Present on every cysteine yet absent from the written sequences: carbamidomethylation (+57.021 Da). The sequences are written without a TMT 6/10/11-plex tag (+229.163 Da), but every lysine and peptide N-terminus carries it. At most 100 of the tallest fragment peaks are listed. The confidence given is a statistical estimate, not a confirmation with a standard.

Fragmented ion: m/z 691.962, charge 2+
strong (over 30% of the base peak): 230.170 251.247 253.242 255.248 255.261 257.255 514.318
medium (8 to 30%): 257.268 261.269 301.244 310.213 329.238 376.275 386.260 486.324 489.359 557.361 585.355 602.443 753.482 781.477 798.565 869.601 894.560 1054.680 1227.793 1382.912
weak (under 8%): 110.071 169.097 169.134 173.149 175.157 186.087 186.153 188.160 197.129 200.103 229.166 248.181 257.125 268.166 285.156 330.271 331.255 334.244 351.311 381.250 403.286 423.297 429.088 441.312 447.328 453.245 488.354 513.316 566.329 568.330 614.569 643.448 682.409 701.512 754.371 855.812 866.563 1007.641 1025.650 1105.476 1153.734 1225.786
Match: VGQAPVLLK (99%)
Modifications: only the fixed ones; Calculated mass: 1381.9063 Da; Bond coverage: 8 of 8; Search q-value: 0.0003; Stretches of unproven order: none
Marked peaks:
ion	m/z
y1	376.275
y2	489.359
y3	602.443
y4	701.512
y5	798.565
y6	869.601
y8	1054.680
b1	329.238
b2	386.260
b3	514.318
b4	585.355
b5	682.409
b6	781.477
b7	894.560
b8	1007.641
b4-NH3	568.330
a1	301.244
a3	486.324
a4	557.361
a6	753.482
a7	866.563
precursor	1382.912
internal GQA	257.125
internal APV	268.166
internal PVL	310.213
internal APVL	381.250
internal PVLL	423.297
tag ion	230.170

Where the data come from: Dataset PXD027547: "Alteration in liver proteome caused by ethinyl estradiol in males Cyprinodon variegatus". The sample was prepared from Cyprinodon variegatus. Conditions of this sample: run type: fraction series; material: liver; sex: male; TMT mix: 5 ethinyl estradiol 100 ng/L pools and 5 solvent control (DMSO) pools; time: 7 days exposure. The digesting enzyme was trypsin. Measurements were performed with LTQ Orbitrap Elite as the instrument.